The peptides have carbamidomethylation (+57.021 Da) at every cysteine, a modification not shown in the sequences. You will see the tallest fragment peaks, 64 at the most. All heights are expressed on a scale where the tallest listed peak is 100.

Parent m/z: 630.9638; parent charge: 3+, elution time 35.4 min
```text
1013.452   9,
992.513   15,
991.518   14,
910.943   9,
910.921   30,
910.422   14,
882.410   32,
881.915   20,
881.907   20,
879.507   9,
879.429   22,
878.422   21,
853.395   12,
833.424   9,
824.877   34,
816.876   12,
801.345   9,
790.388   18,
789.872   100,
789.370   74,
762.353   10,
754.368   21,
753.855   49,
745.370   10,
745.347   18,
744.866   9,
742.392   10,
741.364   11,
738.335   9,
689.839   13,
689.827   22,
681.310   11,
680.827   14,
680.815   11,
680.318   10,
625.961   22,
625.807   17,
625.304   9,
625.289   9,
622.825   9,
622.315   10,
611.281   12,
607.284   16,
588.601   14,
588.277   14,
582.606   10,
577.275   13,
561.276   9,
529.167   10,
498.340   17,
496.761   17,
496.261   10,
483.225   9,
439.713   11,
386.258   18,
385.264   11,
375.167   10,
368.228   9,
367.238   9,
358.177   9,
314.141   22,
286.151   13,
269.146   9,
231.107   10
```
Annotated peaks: 498.340 [y4]; 741.364 [y5 +Y(+79.97)]; 878.422 [y6 +H]; 439.713 [y6^2]; 991.518 [y7 +L]; 496.261 [y7^2]; 625.304 [y9^2 +EE]; 753.855 [y11^2 +EQ]; 789.370 [y12^2 +A]; 824.877 [y13^2 +A]; 853.395 [y14^2 +G]; 881.915 [y15^2 +G]; 588.277 [y15^3]; 910.422 [y16^2 +G]; 607.284 [y16^3]; 314.141 [b5]; 1013.452 [b11]; 368.228 [y3-17]; 680.318 [y10-18^2]; 680.815 [y10-17^2]; 745.347 [y11-17^2]; 286.151 [a5]; 625.289 [p-17^3]; 789.872 [y12^2 isotope]; 879.429 [y6 isotope]; 882.410 [y15^2 isotope]; 992.513 [y7 isotope]
Candidate: AGGGAAEQEELHY(+79.97)IPIR, probability 99%
PTMs: phosphorylation on Y13
Molecular formula: C79H124N23O29P
Mass error: +1.2 ppm
Cleavages seen: 11 of 16
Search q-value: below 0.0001
Protein: Serine/threonine-protein kinase Nek9 (NEK9, Q8TD19)
Protein positions: 40-56
Organism: Homo sapiens

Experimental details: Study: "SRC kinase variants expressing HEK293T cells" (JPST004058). Sample organism: Homo sapiens. Sample conditions: strain: HEK293T; material: cell lysate; extract: TiO2 phosphopeptide enrichment. Digestion was done with trypsin.